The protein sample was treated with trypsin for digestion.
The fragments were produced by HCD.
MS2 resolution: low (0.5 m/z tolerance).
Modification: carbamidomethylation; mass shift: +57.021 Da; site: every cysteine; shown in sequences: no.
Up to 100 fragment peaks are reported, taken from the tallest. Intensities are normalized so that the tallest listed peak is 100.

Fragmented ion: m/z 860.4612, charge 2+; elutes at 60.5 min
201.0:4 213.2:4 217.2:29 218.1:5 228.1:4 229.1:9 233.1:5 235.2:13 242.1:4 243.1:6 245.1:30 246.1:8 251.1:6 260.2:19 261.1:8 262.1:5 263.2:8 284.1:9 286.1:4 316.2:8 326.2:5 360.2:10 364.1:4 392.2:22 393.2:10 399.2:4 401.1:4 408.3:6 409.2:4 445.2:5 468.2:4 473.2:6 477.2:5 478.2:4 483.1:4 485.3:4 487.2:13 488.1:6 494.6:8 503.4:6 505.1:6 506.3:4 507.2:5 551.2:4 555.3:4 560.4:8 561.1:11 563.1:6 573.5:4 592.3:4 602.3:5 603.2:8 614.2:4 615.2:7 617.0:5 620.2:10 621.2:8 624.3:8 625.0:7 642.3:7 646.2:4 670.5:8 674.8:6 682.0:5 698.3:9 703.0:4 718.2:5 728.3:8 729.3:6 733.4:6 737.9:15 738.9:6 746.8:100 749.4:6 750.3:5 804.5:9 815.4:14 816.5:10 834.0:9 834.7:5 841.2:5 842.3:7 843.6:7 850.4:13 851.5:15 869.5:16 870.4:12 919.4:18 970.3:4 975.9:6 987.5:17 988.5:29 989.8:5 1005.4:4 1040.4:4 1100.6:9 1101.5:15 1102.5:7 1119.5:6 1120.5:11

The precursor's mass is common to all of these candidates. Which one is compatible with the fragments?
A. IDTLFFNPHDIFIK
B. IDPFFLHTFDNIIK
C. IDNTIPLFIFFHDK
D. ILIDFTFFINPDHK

IDPFFLHTFDNIIK, listed as B.

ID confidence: confident
Ions assigned: {"a2": 201.0, "b2": 229.1, "y2-H2O": 242.1, "y2-NH3": 243.1, "y2": 260.2, "b3": 326.2, "a4": 445.2, "b4": 473.2, "y4": 487.2, "y4+i": 488.1, "a5": 592.3, "b5-NH3": 603.2, "b5": 620.2, "y11²⁺": 698.3, "b6": 733.4, "y12²⁺": 746.8, "y6": 749.4, "y7": 850.4, "prec-H2O²⁺": 851.5, "y8": 987.5, "y9": 1100.6}